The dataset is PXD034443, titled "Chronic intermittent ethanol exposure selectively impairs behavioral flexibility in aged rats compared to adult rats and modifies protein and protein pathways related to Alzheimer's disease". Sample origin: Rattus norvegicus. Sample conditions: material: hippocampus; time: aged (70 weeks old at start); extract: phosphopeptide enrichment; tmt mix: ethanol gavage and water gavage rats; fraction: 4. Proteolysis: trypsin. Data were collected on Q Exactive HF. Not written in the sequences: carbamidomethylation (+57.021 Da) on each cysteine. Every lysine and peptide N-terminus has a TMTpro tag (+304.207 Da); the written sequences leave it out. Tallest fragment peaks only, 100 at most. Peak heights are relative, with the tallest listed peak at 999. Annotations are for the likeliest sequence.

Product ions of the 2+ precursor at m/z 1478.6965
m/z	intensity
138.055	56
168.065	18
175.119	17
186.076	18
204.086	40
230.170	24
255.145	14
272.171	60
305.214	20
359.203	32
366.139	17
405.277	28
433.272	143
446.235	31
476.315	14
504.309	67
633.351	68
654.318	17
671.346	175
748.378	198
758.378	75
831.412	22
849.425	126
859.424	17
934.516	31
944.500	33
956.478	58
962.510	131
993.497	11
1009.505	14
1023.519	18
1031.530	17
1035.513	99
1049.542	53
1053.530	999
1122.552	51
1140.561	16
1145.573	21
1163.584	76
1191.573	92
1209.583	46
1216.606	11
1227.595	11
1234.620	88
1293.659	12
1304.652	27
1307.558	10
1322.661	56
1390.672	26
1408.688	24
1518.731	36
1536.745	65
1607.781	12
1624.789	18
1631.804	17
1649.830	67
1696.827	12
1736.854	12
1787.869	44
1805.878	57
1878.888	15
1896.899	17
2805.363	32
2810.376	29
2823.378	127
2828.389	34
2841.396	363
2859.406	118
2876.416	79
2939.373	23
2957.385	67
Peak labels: 175.119 y1, 272.171 y2, 359.203 y3, 446.235 y4, 671.346 y6, 758.378 y7, 859.424 y8, 956.478 y9, 1053.530 y10, 1307.558 y12, 433.272 b1, 504.309 b2, 633.351 b3, 748.378 b4, 849.425 b5, 962.510 b6, 1049.542 b7, 1163.584 b8, 1234.620 b9, 1408.688 b11, 1536.745 b12, 1649.830 b13, 1736.854 b14, 255.145 y2-NH3, 654.318 y6-NH3, 1035.513 y10-H2O, 1122.552 y11-H3PO4, 1209.583 y12-H3PO4, 1322.661 y13-H3PO4, 1624.789 y16-H3PO4, 1896.899 y19-H3PO4, 831.412 b5-H2O, 944.500 b6-H2O, 1031.530 b7-H2O, 1145.573 b8-H2O, 1216.606 b9-H2O, 1390.672 b11-H2O, 1518.731 b12-H2O, 1631.804 b13-H2O, 1805.878 b15-H3PO4, 405.277 a1, 476.315 a2, 934.516 a6, 305.214 intact tag
Rank 1: QAEDTISNASSQLSS(ph)PPTSPQSSPR
Certainty: 98%
Formula: C112[13C]7H196N33[15N]2O50P | Calculated mass: 2955.3783 Da | Mass error: +0.0 ppm | Intensity explained: 71% | Protein match: Rap guanine nucleotide exchange factor 2 (Rapgef2, F1M386) | Position in protein: 1101-1125 | Organism: Rattus norvegicus | Measured neutral mass: 2955.378 Da | Order not shown by the fragments: P20-Q21